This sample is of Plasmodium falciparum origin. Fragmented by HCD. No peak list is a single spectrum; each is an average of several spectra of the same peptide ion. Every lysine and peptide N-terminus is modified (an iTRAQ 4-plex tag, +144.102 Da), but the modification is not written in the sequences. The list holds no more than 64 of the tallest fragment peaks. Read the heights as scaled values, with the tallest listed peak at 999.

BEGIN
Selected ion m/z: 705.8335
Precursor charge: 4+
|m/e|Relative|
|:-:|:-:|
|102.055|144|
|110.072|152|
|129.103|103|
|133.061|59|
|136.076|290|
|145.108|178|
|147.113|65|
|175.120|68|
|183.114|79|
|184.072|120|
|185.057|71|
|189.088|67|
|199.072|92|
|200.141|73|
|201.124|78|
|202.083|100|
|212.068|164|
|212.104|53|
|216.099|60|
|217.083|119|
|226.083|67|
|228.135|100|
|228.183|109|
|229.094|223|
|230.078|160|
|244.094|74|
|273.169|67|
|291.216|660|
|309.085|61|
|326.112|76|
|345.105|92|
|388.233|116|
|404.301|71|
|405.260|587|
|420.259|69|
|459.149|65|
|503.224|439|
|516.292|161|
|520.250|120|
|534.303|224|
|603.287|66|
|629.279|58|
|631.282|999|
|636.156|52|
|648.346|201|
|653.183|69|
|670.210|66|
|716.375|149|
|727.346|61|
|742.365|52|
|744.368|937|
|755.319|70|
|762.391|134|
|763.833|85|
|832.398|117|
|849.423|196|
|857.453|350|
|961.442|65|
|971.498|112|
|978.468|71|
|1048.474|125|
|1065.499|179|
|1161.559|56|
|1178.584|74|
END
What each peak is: 291.216 y1; 405.260 y2; 534.303 y3; 648.346 y4; 762.391 y5; 849.423 y6; 978.468 y7; 1065.499 y8; 1178.584 y9; 273.169 b1; 503.224 b3; 631.282 b4; 744.368 b5; 857.453 b6; 971.498 b7; 388.233 y2-NH3; 516.292 y3-H2O; 832.398 y6-NH3; 961.442 y7-NH3; 1048.474 y8-NH3; 1161.559 y9-NH3; 727.346 b5-NH3; 603.287 a4; 716.375 a5; 183.114 int LS-H2O; 184.072 int SN-H2O; 189.088 int SE-CO; 199.072 int SE-H2O; 200.141 int LN-CO; 201.124 int LS; 202.083 int SN; 216.099 int DQ-CO; 217.083 int SE; 228.135 int LN; 229.094 int NN; 230.078 int ND; 244.094 int DQ; 345.105 int NDD; 459.149 int NNDD; 102.055 Imm-E; 145.108 whole tag
Candidate: QDDQLLNNNNDDVLSESNNENK, 0.99
Chemical formula: C107[13C]6H182N34[15N]2O48 | Monoisotopic mass: 2819.3049 Da | Source protein: Surface protein P113 (P113, Q8ILP3) | Protein positions: 710-731